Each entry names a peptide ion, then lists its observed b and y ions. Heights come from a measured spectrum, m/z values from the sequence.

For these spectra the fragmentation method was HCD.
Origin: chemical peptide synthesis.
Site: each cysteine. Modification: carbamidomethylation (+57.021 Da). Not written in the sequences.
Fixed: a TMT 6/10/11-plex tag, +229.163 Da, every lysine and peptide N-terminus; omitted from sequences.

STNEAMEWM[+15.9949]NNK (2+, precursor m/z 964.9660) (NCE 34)
m/z 317.20 (4827) <b1>,
m/z 376.28 (5864) <y1>,
m/z 418.25 (3276) <b2>,
m/z 490.32 (5000) <y2>,
m/z 532.29 (3276) <b3>,
m/z 604.36 (6035) <y3>,
m/z 661.34 (9482) <b4>,
m/z 732.37 (8447) <b5>,
m/z 751.40 (1379) <y4>,
m/z 863.41 (6377) <b6>,
m/z 937.48 (1897) <y5>,
m/z 992.46 (10000) <b7>,
m/z 1066.52 (1035) <y6>,
m/z 1178.53 (2932) <b8>,
m/z 1197.56 (517) <y7>,
m/z 1268.60 (690) <y8>,
m/z 1325.57 (517) <b9>,
m/z 1511.68 (345) <y10>

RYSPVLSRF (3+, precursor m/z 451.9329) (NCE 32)
m/z 166.09 (909) <y1>,
m/z 193.64 (1818) <b1 2+>,
m/z 275.17 (909) <b2 2+>,
m/z 318.69 (2273) <b3 2+>,
m/z 359.72 (909) <y6 2+>,
m/z 409.22 (2273) <y3>,
m/z 416.75 (3181) <b5 2+>,
m/z 473.29 (3635) <b6 2+>,
m/z 516.81 (2273) <b7 2+>,
m/z 522.30 (10000) <y4>,
m/z 621.37 (4092) <y5>,
m/z 718.42 (5908) <y6>,
m/z 805.46 (1364) <y7>,
m/z 832.49 (909) <b5>,
m/z 968.52 (909) <y8>

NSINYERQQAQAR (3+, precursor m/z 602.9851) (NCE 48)
m/z 175.12 (8398) <y1>,
m/z 246.16 (1300) <y2>,
m/z 344.21 (5200) <b1>,
m/z 374.21 (700) <y3>,
m/z 429.24 (300) <y7 2+>,
m/z 431.25 (10000) <b2>,
m/z 445.25 (1600) <y4>,
m/z 544.33 (2800) <b3>,
m/z 553.79 (500) <b7 2+>,
m/z 573.31 (800) <y5>,
m/z 617.82 (300) <b8 2+>,
m/z 658.37 (4199) <b4>,
m/z 681.85 (200) <b9 2+>,
m/z 701.37 (900) <y6>,
m/z 732.37 (100) <y12 2+>,
m/z 781.40 (200) <b11 2+>,
m/z 821.44 (500) <b5>,
m/z 950.48 (600) <b6>

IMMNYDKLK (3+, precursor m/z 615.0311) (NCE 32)
m/z 343.25 (3201) <b1>,
m/z 376.28 (1801) <y1>,
m/z 423.81 (10000) <y3 2+>,
m/z 474.29 (1100) <b2>,
m/z 481.33 (700) <y4 2+>,
m/z 489.36 (900) <y2>,
m/z 562.86 (600) <y5 2+>,
m/z 605.34 (800) <b3>,
m/z 619.88 (1200) <y6 2+>,
m/z 677.87 (1200) <b7 2+>,
m/z 685.40 (1500) <y7 2+>,
m/z 719.38 (700) <b4>,
m/z 734.41 (1100) <b8 2+>,
m/z 750.92 (5498) <y8 2+>,
m/z 846.62 (400) <y3>,
m/z 882.44 (300) <b5>,
m/z 961.64 (200) <y4>,
m/z 997.47 (3601) <b6>,
m/z 1124.71 (100) <y5>,
m/z 1238.75 (200) <y6>